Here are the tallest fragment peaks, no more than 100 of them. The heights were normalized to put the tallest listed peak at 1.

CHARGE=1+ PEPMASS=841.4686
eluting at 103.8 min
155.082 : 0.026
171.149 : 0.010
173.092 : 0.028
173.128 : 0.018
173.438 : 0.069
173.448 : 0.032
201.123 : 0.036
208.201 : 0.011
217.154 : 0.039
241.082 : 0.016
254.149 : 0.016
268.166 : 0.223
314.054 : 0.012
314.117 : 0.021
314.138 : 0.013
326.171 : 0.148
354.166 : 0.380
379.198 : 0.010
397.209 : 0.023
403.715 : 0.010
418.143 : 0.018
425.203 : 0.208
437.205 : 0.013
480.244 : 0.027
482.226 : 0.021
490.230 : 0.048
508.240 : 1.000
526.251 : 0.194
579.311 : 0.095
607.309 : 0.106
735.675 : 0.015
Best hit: [Gln->pyro-Glu]-QEIATVVV - near certain
Formula: C38H64N8O13; Monoisotopic mass: 840.4593 Da; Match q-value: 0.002; From protein: Protein LLP homolog (LLPH, Q9BRT6); Location: 45-52; Protein's organism: Homo sapiens; Observed mass: 840.461 Da
Explained peaks:
ion	m/z
int. AT-18	155.082
int. AT	173.092
int. TV-28	173.128
int. TV	201.123
y2	217.154
b2	241.082
a3	326.171
b3	354.166
a4	397.209
b4	425.203
b5-18	508.240
b5	526.251
b6-18	607.309

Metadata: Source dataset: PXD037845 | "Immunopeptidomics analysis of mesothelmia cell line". The sample was sourced from Homo sapiens. The peptides were analyzed without enzymatic digestion. Recorded on Orbitrap Fusion.